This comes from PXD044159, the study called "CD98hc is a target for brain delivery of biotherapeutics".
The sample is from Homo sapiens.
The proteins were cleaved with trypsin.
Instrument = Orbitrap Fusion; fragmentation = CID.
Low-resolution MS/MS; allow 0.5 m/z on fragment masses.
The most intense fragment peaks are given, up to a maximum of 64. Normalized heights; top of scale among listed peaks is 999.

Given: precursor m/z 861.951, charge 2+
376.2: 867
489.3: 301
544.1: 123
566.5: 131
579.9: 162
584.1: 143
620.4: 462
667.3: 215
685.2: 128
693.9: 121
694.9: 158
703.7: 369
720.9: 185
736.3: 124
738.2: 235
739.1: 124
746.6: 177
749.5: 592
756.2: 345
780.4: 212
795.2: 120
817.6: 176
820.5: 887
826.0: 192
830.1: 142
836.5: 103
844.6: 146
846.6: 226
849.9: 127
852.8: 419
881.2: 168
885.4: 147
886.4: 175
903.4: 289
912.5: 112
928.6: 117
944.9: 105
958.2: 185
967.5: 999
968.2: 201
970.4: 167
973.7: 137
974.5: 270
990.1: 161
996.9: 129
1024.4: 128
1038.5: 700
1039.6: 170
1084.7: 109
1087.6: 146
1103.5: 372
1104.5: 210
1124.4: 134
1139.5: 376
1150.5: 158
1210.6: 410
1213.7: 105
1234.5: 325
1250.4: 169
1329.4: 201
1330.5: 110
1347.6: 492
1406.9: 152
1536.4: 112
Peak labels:
  376.2 y1+
  489.3 y2+
  620.4 y3+
  749.5 y4+
  820.5 y5+
  967.5 y6+
  1038.5 y7+
  1139.5 y8+
  1210.6 y9+
  1406.9 y11+
  703.7 y11++
  584.1 b6+
  685.2 b7+
  756.2 b8+
  903.4 b9+
  974.5 b10+
  1103.5 b11+
  1234.5 b12+
  1347.6 b13+
  667.3 b7-H2O+
  885.4 b9-H2O+
  886.4 b9-NH3+
  852.8 prec-H2O++
  1039.6 y7+ isotope
  1104.5 b11+ isotope
Proposed peptides:
  SNDPVATAFAEMLK[+229.1629] 0.99
Elemental formula: C73[13C]4H124N17[15N]O24S | Explained intensity: 63% | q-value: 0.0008 | Protein: Tropomodulin-3 (TMOD3, Q9NYL9) | Residues: 239-252 | Taxon: Homo sapiens | Measured neutral mass: 1721.887 Da | Residues whose order the peaks leave open: S1-D3, P4-V5